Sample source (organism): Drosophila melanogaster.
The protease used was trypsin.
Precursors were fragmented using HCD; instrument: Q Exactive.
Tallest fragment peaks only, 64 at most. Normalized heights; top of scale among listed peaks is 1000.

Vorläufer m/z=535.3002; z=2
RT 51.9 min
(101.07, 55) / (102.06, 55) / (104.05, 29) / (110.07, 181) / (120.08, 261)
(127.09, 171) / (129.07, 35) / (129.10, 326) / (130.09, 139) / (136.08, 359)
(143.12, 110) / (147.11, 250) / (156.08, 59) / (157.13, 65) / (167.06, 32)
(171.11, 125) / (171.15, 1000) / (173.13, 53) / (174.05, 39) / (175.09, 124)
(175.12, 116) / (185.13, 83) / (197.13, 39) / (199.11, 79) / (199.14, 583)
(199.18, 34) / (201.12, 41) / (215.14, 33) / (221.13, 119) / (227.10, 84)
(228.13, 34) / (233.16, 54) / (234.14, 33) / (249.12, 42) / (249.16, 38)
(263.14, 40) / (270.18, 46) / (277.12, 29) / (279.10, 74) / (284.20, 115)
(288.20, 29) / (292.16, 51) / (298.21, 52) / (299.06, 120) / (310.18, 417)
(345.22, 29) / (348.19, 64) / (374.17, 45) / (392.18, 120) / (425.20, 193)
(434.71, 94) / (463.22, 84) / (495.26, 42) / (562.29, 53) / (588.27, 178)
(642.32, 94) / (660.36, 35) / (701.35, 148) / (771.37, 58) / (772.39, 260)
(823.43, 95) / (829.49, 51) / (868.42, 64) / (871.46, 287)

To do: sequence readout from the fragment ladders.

A neutral mass of 1068.586 Da follows from the precursor at m/z 535.3002 with charge 2+.

y series, C-terminal end first, starting from the mass of water plus a proton (19.018):
y1 147.11: +128.09 = K
y2 310.18: +163.07 = Y
y3 425.20: +115.02 = D
y4 588.27: +163.07 = Y
y5 701.35: +113.08 = L/I
y6 772.39: +71.04 = A
y7 871.46: +99.07 = V
End of the y ladder to MH+: 198.13 = perhaps V + V

The b ions, taken from the N-terminus, build up from a proton (1.007):
b2 199.14: +198.13 = perhaps V + V
b3 298.21: +99.07 = V

The steps fix (198.13 Da)VALYDYK, where a mass stands for residues that they leave open. Mass does not tell L from I, so L stands for either.

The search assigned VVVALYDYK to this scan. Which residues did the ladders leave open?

198.13 Da is VV, whose residues add up to 198.137.
Whole peptide: calculated 1068.586 Da, measured 1068.586.

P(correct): 99%
Peak annotations: [(171.15, "a(2)+"), (199.14, "b(2)+"), (310.18, "y(2)+"), (136.08, "imm. Y"), (129.10, "y(1)-H2O+"), (871.46, "y(7)+"), (772.39, "y(6)+"), (147.11, "y(1)+"), (425.20, "y(3)+"), (588.27, "y(4)+"), (701.35, "y(5)+"), (130.09, "y(1)-NH3+"), (171.11, "int VA"), (392.18, "int LYD"), (284.20, "int VAL"), (143.12, "int VA-CO"), (463.22, "int ALYD"), (185.13, "int AL"), (279.10, "int YD"), (157.13, "int AL-CO"), (348.19, "int ALY"), (298.21, "b(3)+"), (292.16, "y(2)-H2O+"), (270.18, "int VVA")]